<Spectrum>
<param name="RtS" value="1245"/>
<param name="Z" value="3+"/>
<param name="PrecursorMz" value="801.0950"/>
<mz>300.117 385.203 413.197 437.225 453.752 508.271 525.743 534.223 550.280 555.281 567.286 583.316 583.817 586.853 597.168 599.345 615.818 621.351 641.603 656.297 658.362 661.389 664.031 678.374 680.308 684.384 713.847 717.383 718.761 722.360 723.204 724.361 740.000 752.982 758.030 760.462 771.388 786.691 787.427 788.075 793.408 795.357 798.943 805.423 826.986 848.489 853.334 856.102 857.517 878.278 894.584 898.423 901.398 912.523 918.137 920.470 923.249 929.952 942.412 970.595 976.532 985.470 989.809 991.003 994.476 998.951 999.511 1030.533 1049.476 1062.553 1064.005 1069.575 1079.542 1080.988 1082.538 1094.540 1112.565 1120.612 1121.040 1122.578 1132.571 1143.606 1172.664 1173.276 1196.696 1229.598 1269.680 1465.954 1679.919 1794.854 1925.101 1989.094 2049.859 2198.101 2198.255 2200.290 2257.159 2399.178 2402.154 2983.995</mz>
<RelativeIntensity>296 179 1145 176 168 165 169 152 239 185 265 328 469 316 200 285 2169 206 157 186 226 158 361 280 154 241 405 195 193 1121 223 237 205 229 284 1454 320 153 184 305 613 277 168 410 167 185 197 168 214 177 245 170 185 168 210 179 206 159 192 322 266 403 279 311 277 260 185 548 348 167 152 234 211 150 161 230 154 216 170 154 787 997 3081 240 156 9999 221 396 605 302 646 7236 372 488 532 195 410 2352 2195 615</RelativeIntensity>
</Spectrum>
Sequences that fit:
- SDPIPGAKPLPVPPELAPFVGRM(ox) - 80%
- SDPIPGAKPLPVPPELAP(ox)FVGRM - 5%
The doubt is over which residue is modified.
Peak identities (best match): 722.360 = y6+, 793.408 = y7+ +A, 453.752 = y8++ +L, 1132.571 = y10+ +PE, 1229.598 = y11+ +P, 1989.094 = y19+, 300.117 = b3+ +SDP, 413.197 = b4+ +I, 567.286 = b6+ +PG, 976.532 = b10+, 1172.664 = b12+ +PV, 586.853 = b12++, 1269.680 = b13+ +P, 1679.919 = b17+, 658.362 = y6-CH4SO+, 1925.101 = y19-CH4SO+, 385.203 = a4+, 508.271 = PPELA internal

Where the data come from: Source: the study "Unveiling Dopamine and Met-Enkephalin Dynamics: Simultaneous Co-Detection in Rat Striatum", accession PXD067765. Sample from Rattus norvegicus. Recorded for this sample: material: striatal slice releasate; extract: C18 microbead capture. Which protease was used? None; the peptides were measured undigested. The spectra were recorded on timsTOF Pro 2.